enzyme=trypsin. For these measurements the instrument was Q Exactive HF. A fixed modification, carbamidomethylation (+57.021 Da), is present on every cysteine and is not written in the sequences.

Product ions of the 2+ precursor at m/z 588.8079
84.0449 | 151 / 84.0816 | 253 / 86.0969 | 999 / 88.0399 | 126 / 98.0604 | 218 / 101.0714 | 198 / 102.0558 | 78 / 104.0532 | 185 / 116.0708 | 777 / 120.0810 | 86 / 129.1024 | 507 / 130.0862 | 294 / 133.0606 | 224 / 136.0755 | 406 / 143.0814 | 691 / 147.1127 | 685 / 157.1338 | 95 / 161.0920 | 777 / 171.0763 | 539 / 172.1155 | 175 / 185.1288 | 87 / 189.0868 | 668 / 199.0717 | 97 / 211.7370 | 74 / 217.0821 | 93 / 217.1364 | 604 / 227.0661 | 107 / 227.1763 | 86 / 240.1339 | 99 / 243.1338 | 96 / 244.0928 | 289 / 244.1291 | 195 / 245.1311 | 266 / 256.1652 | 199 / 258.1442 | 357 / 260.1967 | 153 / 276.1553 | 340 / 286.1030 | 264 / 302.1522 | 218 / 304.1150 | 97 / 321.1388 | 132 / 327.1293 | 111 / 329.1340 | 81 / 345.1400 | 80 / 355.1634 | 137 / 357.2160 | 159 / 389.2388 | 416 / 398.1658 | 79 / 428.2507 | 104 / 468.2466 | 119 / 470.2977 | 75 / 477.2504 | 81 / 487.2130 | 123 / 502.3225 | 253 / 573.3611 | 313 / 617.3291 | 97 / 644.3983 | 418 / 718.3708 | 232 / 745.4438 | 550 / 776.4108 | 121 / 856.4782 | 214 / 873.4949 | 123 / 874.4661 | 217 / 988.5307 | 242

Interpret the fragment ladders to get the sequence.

With m/z 588.8079 and charge 2+, the precursor has a neutral mass of 1175.601 Da.

Beginning at water plus a proton (19.018), read the y ions from the C-terminus:
y1 147.1127: +128.0949 = K
y2 276.1553: +129.0426 = E
y3 389.2388: +113.0835 = L/I
y4 502.3225: +113.0837 = L/I
y5 573.3611: +71.0386 = A
y6 644.3983: +71.0372 = A
y7 745.4438: +101.0455 = T
y8 873.4949: +128.0511 = Q
y9 988.5307: +115.0358 = D
From the last y ion to the whole peptide (MH+): 188.08 = a gap that may be G + M, or S + T (this step gives no order)

b-ion ladder, read starting at the N-terminus, from a single proton (1.007):
b2 189.0868: +188.0795 = a gap that may be G + M, or S + T (this step gives no order)
b3 304.1150: +115.0282 = D

From these steps alone: {188.0795}DQTAALLEK. Leu and Ile weigh the same, so both are written L.

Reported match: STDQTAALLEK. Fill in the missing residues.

The gap of 188.0795 is ST, calculated 188.080.
Its calculated mass is 1175.603 Da, and the precursor gives 1175.601.

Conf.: very high
Peak assignments: 84.0449 -> Imm-E-H2O; 84.0816 -> Imm-K-NH3; 86.0969 -> Imm-L/I; 88.0399 -> Imm-D; 101.0714 -> Imm-Q; 102.0558 -> Imm-E; 129.1024 -> y1-H2O; 130.0862 -> y1-NH3; 143.0814 -> internal-AA; 147.1127 -> y1; 157.1338 -> internal-AL-CO; 161.0920 -> a2; 171.0763 -> b2-H2O; 185.1288 -> internal-AL; 189.0868 -> b2; 199.0717 -> internal-TD-H2O; 217.0821 -> internal-TD; 227.1763 -> internal-LL; 243.1338 -> internal-LE; 244.0928 -> internal-DQ; 244.1291 -> internal-TAA; 256.1652 -> internal-AAL; 258.1442 -> y2-H2O; 276.1553 -> y2; 286.1030 -> b3-H2O; 304.1150 -> b3; 327.1293 -> internal-TDQ-H2O; 345.1400 -> internal-TDQ; 357.2160 -> internal-TAAL; 389.2388 -> y3; 428.2507 -> y8-H2O++; 502.3225 -> y4; 573.3611 -> y5; 644.3983 -> y6; 745.4438 -> y7; 856.4782 -> y8-NH3; 873.4949 -> y8; 988.5307 -> y9